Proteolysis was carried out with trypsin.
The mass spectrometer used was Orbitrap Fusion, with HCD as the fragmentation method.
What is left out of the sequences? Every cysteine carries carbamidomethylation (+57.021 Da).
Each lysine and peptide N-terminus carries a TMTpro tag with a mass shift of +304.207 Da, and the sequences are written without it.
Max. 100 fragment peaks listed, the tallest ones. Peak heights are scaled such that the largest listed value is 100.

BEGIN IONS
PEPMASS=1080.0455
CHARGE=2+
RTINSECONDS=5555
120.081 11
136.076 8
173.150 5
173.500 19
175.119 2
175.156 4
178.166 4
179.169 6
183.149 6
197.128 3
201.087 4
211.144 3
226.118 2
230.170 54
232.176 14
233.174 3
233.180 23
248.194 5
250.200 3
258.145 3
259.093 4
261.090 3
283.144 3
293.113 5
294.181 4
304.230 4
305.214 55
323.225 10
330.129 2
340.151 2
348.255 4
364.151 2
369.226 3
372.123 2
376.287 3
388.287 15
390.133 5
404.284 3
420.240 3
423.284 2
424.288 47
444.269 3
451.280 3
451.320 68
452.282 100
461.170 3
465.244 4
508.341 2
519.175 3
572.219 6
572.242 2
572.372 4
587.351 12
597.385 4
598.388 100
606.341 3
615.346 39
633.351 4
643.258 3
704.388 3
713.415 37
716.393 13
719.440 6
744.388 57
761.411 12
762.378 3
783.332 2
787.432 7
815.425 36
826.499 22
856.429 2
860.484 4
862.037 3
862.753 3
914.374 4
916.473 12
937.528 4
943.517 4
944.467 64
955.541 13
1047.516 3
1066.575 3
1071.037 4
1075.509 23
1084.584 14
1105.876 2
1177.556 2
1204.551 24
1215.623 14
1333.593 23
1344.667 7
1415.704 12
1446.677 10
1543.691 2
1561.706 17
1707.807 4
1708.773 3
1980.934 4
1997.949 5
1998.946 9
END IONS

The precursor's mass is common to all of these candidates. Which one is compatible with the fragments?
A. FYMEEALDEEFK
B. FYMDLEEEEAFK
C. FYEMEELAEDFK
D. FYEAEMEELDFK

D, sequence FYEAEMEELDFK. Matched b and y ions per candidate: 9 for A, 7 for B, 11 for C and 21 for D.

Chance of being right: 0.99
Fragment ions: 598.388 y2, 452.282 b1, 451.320 y1, 944.467 b5, 744.388 b3, 305.214 tag ion, 424.288 a1, 615.346 b2, 713.415 y3, 815.425 b4, 1204.551 b7, 1333.593 b8, 1075.509 b6, 826.499 y4, 1561.706 b10, 1084.584 y6, 1215.623 y7, 955.541 y5, 716.393 a3, 1415.704 y9, 916.473 a5, 587.351 a2, 120.081 imm. F, 1446.677 b9, 136.076 imm. Y, 1344.667 y8, 787.432 a4, 390.133 int EME, 293.113 int YE, 937.528 y5-H2O, 1071.037 parent-H2O²⁺, 1707.807 y11, 201.087 int EA, 259.093 int EE, 261.090 int EM, 1708.773 b11, 1066.575 y6-H2O, 519.175 int EMEE, 1047.516 a6, 461.170 int EAEM, 330.129 int EAE, 1543.691 b10-H2O, 372.123 int EME-H2O, 364.151 int YEA